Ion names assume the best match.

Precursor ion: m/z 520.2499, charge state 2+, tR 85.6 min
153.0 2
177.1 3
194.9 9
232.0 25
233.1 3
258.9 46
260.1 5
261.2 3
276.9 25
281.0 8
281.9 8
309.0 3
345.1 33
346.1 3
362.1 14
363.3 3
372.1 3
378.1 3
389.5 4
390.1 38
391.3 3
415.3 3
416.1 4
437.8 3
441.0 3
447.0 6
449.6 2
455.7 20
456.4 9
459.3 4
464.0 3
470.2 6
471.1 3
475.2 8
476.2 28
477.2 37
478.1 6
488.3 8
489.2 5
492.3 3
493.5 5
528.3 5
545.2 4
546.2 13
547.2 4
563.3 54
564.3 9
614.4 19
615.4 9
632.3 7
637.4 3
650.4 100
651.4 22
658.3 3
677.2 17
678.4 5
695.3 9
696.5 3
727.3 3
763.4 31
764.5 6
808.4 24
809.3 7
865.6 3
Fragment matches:
mz,ion
232.0,y2 +GR
345.1,y3 +L
476.2,y4 +M
563.3,y5 +S
650.4,y6 +S
763.4,y7 +I
455.7,y8(2+) +M[Oxidation]
276.9,b2 +[Acetyl]-SM[Oxidation]
390.1,b3 +I
477.2,b4 +S
695.3,b6 +SM
808.4,b7 +L
545.2,y5-18
632.3,y6-18
372.1,b3-18
546.2,b5-18
677.2,b6-18
362.1,a3
391.3,b3 M+1
478.1,b4 M+1
547.2,b5-18 M+1
651.4,y6 M+1
696.5,b6 M+1
764.5,y7 M+1
809.3,b7 M+1
Proposed peptides: {"[Acetyl]-SM[Oxidation]ISSMLGR": "99%"}
Modified residues: acetylation on the N-terminus and oxidation on M2
Chemical formula: C41H74N12O15S2
Matched intensity: 69%
Neutral mass: 1038.485 Da
Order not shown by the fragments: G8-R9

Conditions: Species listed for the study: Triticum aestivum and [Pennisetum] glaucum subsp. monodii. SDS/phenol protein extraction, SDS-PAGE pre-fractionation, in-gel trypsin digestion; 1 µg peptides on EASY-Spray C18 50 cm column, 90 min gradient, nESI-MS/MS on LTQ Orbitrap Elite, top-20 CID data-dependent acquisition; NSAF label-free quantification. The sample: extract: total protein, SDS-PAGE pre-fractionated, in-gel tryptic digest. Enzyme: trypsin. Instrument: LTQ Orbitrap Elite, CID. MS2 resolution: low (0.5 m/z tolerance).